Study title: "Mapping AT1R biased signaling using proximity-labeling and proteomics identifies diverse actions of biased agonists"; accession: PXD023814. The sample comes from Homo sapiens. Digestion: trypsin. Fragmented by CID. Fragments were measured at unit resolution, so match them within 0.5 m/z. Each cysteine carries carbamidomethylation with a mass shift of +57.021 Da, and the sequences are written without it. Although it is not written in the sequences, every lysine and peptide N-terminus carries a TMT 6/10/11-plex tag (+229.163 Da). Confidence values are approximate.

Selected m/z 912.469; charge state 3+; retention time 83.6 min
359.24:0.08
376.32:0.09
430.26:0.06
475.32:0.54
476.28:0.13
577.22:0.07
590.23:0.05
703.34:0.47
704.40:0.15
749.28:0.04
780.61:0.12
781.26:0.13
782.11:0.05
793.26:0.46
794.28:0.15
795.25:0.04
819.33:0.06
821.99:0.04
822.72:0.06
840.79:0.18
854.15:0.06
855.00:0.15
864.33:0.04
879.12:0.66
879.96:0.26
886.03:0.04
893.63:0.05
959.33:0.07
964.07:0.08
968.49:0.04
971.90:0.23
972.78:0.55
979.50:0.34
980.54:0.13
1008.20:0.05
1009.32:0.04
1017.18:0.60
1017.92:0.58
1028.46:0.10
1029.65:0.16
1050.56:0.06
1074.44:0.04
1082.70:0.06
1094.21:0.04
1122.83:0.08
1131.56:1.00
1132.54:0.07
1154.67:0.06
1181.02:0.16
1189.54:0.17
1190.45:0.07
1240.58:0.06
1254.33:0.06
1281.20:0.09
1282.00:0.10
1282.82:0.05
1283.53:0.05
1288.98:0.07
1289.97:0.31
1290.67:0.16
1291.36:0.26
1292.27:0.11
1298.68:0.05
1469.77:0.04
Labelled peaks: y13(2+) at 879.12, b16(2+) at 1017.18, y2 at 475.32, y4 at 703.34, b5 at 793.26, b7 at 979.50, y15(2+) at 971.90, y19(2+) at 1189.54, y16(2+) at 1029.65, b5+i at 794.28, y4+i at 704.40, b7+i at 980.54, y2+i at 476.28, y1 at 376.32, b1 at 359.24, b3 at 577.22, y7 at 1050.56, b9 at 1240.58, b2 at 430.26, y3 at 590.23, b6 at 864.33, y12(2+) at 821.99
Possible peptides:
* EAFTDADNFGIQFPLDLDVK plus a sodium ion in place of a proton (+21.982 Da), site not determined - probable, 90%
Organism: Homo sapiens